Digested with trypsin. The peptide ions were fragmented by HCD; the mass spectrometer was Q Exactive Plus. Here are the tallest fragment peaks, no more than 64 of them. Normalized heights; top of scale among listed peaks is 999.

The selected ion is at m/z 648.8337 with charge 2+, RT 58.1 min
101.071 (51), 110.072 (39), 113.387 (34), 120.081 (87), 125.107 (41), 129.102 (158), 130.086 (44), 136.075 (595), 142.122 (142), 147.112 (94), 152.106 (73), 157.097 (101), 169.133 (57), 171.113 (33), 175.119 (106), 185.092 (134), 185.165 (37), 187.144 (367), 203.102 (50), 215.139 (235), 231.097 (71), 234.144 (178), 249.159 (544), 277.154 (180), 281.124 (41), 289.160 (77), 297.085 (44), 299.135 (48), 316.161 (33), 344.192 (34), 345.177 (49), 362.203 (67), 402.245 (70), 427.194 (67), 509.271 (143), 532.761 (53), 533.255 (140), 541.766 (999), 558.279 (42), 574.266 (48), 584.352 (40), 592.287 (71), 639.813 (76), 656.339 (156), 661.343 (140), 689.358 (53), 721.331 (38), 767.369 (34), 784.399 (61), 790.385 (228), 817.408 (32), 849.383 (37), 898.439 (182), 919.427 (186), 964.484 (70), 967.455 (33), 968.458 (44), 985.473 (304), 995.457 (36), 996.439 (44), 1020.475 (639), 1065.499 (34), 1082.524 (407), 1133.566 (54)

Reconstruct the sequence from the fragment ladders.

Precursor m/z 648.8337, charge 2+, neutral mass 1295.653 Da.

y series, C-terminal residue first, counted from water plus a proton (19.018):
y1 147.112: +128.094 = K
y2 234.144: +87.032 = S
y3 362.203: +128.059 = Q
y4 509.271: +147.068 = F
y5 656.339: +147.068 = F
y6 784.399: +128.060 = Q
y7 898.439: +114.040 = N
y8 985.473: +87.034 = S
y9 1082.524: +97.051 = P
Remainder from the last y ion to MH+: 214.14 = possibly L/I + T

Putting the steps together: [214.14 Da]PSNQFFQSK. This is not a full sequence.

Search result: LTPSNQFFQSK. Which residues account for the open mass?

- LT: calculated 214.132, observed 214.14
Total: 1295.651 Da calculated, 1295.653 Da from the precursor.

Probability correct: 99%
What each peak is: 541.766 y9++; 1082.524 y9; 187.144 a2; 985.473 y8; 215.139 b2; 898.439 y7; 234.144 y2; 129.102 y1-H2O; 656.339 y5; 509.271 y4; 533.255 y9-NH3++; 185.092 int. PS; 157.097 int. PS-CO; 147.112 y1; 120.081 F immonium; 592.287 y10++; 427.194 int. PSNQ; 362.203 y3; 784.399 y6; 532.761 y9-H2O++; 101.071 Q immonium; 345.177 y3-NH3; 299.135 int. PSN; 130.086 y1-NH3; 281.124 int. PSN-H2O; 721.331 int. PSNQFF; 767.369 y6-NH3; 1065.499 y9-NH3; 344.192 y3-H2O; 967.455 y8-H2O
Further peaks fit a co-eluting peptide: YLTEEQMLNR/2 at m/z 648.82, with 175.119 y1; 277.154 b2; 289.160 y2; 402.245 y3; 661.343 y5; 790.385 y6; 919.427 y7; 1020.475 y8; 1133.566 y9